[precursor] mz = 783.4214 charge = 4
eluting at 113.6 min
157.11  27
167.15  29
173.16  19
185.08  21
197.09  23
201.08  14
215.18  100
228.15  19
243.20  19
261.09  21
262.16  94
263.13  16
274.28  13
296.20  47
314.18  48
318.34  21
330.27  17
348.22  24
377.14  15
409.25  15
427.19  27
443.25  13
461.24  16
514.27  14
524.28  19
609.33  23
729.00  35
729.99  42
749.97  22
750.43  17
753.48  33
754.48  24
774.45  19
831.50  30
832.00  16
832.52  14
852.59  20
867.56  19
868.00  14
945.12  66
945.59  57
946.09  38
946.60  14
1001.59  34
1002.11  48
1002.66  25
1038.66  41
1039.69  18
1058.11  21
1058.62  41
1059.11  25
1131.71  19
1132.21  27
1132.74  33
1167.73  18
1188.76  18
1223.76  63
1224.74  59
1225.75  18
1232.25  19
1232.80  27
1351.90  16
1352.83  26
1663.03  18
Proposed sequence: ELPSEISIFLLGVAYFKGQWVTKFDSR
Chance of being right: 99%
Could also be: none in contention
Mods: none
Molecular formula: C149H224N34O40
Intensity explained: 42%
Precursor neutral mass: 3129.656 Da
Order taken from the database: E1-L2, P3-S4, E5-F9, G12-A14, G18-Q19, T22-K23, S26-R27
Assigned peaks: 157.11 y1-H2O; 215.18 a2; 243.20 b2; 262.16 y2; 377.14 y3; 409.25 b4-H2O; 427.19 b4; 524.28 y4; 749.97 y12++; 753.48 y6; 831.50 y13++; 852.59 y7; 945.12 y16++; 1001.59 y17++ or y26+++; 1038.66 y8; 1039.69 y8 13C; 1058.11 y18++; 1223.76 y10; 1224.74 y10 13C; 1351.90 y11; 1352.83 y23++

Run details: The protein sample was treated with trypsin for digestion. Acquired with HCD fragmentation. MS2 resolution: low (0.5 m/z tolerance).